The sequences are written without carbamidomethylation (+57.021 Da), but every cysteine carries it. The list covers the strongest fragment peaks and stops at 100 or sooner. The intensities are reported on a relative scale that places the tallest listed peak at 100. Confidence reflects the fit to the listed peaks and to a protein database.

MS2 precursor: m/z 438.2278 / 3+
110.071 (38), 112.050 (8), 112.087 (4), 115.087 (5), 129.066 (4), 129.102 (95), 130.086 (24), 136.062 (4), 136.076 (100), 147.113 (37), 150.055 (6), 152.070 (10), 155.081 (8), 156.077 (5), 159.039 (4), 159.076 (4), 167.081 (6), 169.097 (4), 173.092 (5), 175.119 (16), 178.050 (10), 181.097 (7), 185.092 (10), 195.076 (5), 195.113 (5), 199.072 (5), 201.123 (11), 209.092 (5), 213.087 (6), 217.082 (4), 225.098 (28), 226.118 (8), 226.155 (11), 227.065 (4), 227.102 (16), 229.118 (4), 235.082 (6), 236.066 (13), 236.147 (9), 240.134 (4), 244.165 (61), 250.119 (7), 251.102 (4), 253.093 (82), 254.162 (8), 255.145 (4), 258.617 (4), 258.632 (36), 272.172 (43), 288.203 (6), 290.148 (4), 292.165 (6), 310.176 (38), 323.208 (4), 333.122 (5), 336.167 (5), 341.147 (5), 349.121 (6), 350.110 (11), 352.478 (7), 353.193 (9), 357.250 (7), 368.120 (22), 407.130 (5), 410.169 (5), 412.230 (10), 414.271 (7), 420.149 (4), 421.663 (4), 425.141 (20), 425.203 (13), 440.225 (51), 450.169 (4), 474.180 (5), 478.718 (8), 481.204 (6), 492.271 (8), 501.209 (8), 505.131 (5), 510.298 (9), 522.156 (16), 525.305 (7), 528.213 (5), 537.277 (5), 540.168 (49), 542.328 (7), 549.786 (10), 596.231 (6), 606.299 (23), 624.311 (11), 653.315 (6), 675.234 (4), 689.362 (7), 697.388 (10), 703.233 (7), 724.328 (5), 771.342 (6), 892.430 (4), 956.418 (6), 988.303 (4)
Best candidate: RPGEPSM(ox)QGIPK 99%
Modifications: oxidation on M7
Elemental formula: C55H93N17O18S
Calculated monoisotopic mass: 1311.6605 Da
Precursor error: +0.8 ppm
Intensity explained: 31%
Bonds covered: 9 of 11
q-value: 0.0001
Source protein: Integrator complex subunit 6 (Ints6, Q6PCM2)
Protein positions: 643-654
Order not shown by the fragments: R1-P2, G3-E4
Peaks accounted for: 112.087 = Imm-R-17, 129.102 = y1-18, 130.086 = y1-17, 147.113 = y1, 226.155 = y2-18, 236.147 = b2-18, 244.165 = y2, 254.162 = b2, 333.122 = M(ox)QG internal, 357.250 = y3, 412.230 = a4, 414.271 = y4, 440.225 = b4, 478.718 = b9(2+), 525.305 = y5-17, 537.277 = b5, 542.328 = y5, 606.299 = b6-18, 624.311 = b6, 689.362 = y6, 771.342 = b7, 892.430 = b9-64, 956.418 = b9

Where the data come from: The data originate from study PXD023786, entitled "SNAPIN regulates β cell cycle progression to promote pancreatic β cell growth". The sample originates from Mus musculus. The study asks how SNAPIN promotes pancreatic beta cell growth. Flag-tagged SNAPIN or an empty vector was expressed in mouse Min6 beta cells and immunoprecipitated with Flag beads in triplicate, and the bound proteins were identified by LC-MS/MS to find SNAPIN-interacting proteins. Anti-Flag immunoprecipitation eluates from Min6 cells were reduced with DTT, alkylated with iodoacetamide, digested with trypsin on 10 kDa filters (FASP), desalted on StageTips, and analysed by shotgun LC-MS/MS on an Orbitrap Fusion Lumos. The sample: strain: Min6; material: pancreatic beta cell line cells; treatment: anti-Flag pull-down; extract: Flag immunoprecipitation eluate. Proteins were digested with trypsin. Spectra were recorded on Orbitrap Fusion Lumos using HCD fragmentation.